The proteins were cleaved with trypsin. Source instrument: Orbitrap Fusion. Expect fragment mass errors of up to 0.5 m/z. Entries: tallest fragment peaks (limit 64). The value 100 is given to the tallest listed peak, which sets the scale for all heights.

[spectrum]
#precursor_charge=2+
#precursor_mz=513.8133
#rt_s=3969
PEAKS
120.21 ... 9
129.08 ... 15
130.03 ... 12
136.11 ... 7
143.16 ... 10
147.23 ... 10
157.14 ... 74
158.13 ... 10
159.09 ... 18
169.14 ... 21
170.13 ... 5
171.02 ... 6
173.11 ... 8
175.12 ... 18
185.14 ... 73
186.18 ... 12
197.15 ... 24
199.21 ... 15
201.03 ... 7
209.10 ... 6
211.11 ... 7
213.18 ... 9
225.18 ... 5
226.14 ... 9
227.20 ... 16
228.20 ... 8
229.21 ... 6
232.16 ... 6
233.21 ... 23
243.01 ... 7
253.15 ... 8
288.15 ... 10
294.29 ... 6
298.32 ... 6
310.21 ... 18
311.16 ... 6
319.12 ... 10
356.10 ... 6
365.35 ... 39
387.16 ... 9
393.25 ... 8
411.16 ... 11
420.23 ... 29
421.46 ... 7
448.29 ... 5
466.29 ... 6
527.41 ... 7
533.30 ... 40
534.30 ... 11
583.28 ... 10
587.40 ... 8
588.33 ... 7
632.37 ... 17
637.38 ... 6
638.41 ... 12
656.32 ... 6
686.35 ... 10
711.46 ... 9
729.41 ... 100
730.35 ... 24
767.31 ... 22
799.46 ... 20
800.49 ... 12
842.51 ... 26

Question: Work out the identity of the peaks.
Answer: 729.41 y7, 157.14 a2, 185.14 b2, 533.30 y5, 365.35 y7++, 420.23 y4, 842.51 y8, 730.35 y7 isotope, 632.37 y6, 129.08 y1-H2O, 534.30 y5 isotope, 319.12 y3, 147.23 y1, 711.46 y7-H2O, 298.32 b3

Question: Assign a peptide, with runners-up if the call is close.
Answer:
#1 ALLPVLTGDK 99%